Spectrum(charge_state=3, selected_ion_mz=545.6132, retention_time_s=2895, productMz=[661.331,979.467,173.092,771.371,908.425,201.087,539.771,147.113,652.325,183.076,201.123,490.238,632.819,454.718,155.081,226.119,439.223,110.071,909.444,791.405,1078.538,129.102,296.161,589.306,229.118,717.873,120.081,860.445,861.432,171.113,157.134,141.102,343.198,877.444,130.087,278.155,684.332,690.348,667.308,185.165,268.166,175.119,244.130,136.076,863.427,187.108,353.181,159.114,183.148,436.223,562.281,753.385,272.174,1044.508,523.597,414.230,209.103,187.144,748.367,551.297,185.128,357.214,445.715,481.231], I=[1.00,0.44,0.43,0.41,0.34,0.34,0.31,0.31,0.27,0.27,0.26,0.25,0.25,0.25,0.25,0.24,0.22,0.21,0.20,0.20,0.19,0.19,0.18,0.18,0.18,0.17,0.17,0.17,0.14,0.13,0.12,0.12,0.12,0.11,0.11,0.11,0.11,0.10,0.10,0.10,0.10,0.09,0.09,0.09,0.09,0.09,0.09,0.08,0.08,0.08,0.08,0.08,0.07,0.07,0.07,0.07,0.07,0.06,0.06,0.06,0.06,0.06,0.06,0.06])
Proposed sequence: EALGSVVAHSTFSAMK
Reliability: high
Molecular formula: C71H115N19O23S
Mass error: +2.7 ppm
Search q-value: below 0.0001
Protein match: Sulfotransferase 2B1 (SULT2B1, O00204)
Neutral mass: 1633.818 Da
Fragment assignments:
110.071 Imm-H
120.081 Imm-F
129.102 y1-H2O
130.087 y1-NH3
147.113 y1
157.134 internal AL-CO
159.114 internal SV-CO
171.113 internal LG
173.092 a2
183.076 b2-H2O
185.128 internal AL
187.108 internal SV
201.087 b2
209.103 internal AH
226.119 internal GSV-H2O
244.130 internal GSV
278.155 y2
296.161 b3-H2O
343.198 internal GSVV
353.181 b4-H2O
357.214 internal LGSV
436.223 y4
445.715 y8-H2O(2+)
454.718 y8(2+)
481.231 y9-H2O(2+)
490.238 y9(2+)
539.771 y10(2+)
589.306 y11(2+)
632.819 y12(2+)
652.325 y13-H2O(2+)
661.331 y13(2+)
667.308 y6-NH3
684.332 y6
717.873 y14(2+)
753.385 y15(2+)
771.371 y7
908.425 y8
979.467 y9
1078.538 y10

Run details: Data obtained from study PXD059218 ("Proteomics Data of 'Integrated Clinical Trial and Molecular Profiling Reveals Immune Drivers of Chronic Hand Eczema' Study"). The sample analysed here came from Homo sapiens. Conditions of this sample: material: skin. The sample was digested using trypsin. Instrument: Orbitrap Exploris 480 (fragmentation by HCD).